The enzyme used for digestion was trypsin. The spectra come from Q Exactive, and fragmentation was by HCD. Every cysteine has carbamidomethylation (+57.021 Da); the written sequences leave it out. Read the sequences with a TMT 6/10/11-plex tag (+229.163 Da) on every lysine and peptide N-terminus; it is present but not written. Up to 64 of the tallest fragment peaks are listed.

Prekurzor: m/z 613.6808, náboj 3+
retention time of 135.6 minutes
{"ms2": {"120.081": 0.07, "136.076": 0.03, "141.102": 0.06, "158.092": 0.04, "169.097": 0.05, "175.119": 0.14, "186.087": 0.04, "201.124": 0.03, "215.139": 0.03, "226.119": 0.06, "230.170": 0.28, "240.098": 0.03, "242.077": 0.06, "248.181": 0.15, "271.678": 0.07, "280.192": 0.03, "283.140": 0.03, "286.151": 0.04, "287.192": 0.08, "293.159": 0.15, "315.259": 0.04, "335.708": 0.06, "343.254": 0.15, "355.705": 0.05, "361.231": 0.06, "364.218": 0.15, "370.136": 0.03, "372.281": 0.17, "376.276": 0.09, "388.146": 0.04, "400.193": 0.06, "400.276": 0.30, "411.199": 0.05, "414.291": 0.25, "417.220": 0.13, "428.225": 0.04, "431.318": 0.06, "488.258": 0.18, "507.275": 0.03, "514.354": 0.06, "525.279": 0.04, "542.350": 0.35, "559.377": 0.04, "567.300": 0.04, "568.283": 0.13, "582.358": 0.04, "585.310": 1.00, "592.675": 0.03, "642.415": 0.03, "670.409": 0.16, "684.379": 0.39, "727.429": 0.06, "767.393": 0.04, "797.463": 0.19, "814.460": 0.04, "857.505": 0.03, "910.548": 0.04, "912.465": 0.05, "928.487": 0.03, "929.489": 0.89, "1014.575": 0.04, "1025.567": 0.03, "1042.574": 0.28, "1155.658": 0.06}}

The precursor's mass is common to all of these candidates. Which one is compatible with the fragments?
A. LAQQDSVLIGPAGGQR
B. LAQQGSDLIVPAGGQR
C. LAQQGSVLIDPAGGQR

B - LAQQGSDLIVPAGGQR.

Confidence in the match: 99%
What each peak is: 141.102 internal PA-CO, 158.092 y1-NH3, 169.097 internal PA, 175.119 y1, 186.087 internal QG, 226.119 internal PAG, 230.170 tag ion, 283.140 internal PAGG, 286.151 y2-NH3, 293.159 y6²⁺, 315.259 a1, 343.254 b1, 388.146 internal QGSD, 400.193 y4-NH3, 411.199 internal PAGGQ, 414.291 b2, 417.220 y4, 488.258 y5, 514.354 a3, 542.350 b3, 568.283 y6-NH3, 585.310 y6, 642.415 a4, 670.409 b4, 684.379 y7, 727.429 b5, 797.463 y8, 814.460 b6, 910.548 y9, 912.465 b7-NH3, 929.489 b7, 1014.575 a8, 1025.567 y10, 1042.574 b8, 1155.658 b9